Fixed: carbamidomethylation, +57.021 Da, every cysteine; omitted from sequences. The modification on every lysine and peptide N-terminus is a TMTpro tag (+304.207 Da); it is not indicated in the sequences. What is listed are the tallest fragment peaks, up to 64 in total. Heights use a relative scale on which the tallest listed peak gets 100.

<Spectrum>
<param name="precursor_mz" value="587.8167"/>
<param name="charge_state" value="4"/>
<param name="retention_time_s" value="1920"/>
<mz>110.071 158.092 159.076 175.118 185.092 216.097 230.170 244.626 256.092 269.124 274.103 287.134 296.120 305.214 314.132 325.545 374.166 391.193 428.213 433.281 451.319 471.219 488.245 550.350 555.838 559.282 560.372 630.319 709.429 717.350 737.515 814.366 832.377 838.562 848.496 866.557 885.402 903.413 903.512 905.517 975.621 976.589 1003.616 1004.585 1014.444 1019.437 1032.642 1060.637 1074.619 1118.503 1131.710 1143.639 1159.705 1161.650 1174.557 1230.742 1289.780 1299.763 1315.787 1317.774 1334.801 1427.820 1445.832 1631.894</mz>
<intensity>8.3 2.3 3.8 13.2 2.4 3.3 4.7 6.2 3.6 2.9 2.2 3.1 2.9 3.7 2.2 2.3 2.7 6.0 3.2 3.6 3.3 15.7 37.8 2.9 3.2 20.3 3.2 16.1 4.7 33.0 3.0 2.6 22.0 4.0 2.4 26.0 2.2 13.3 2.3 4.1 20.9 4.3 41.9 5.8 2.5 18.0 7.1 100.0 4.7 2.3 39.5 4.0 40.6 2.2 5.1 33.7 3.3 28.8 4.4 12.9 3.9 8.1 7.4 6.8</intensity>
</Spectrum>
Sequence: KEHGVASQADSAAPSER 0.99
Matched intensity: 86%; Backbone bonds with an ion: 15 of 16; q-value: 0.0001; Species: Mus musculus; Residues whose order the peaks leave open: S15-E16
Assigned peaks: 110.071 (H immonium), 158.092 (y1-NH3), 159.076 (internal AS), 175.118 (y1), 185.092 (internal PS), 216.097 (internal SQ), 244.626 (y4²⁺), 256.092 (internal ADS-H2O), 274.103 (internal ADS), 287.134 (y2-NH3), 305.214 (intact tag), 314.132 (internal PSE), 374.166 (y3-NH3), 391.193 (y3), 471.219 (y4-NH3), 488.245 (y4), 559.282 (y5), 630.319 (y6), 717.350 (y7), 737.515 (b1), 814.366 (y8-H2O), 832.377 (y8), 838.562 (a2), 866.557 (b2), 885.402 (y9-H2O), 903.413 (y9), 975.621 (a3), 1003.616 (b3), 1014.444 (y10-NH3), 1032.642 (a4), 1060.637 (b4), 1118.503 (y11), 1131.710 (a5), 1159.705 (b5), 1230.742 (b6), 1289.780 (a7), 1299.763 (b7-H2O), 1317.774 (b7), 1427.820 (b8-H2O), 1445.832 (b8), 1631.894 (b10)

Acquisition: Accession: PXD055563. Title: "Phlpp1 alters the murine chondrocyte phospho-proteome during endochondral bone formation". Biological source: Mus musculus. Conditions of this sample: material: chondrocytes; extract: total protein (unenriched); fraction: 12. Proteolytic enzyme: trypsin. For these measurements the instrument was Orbitrap Fusion Lumos.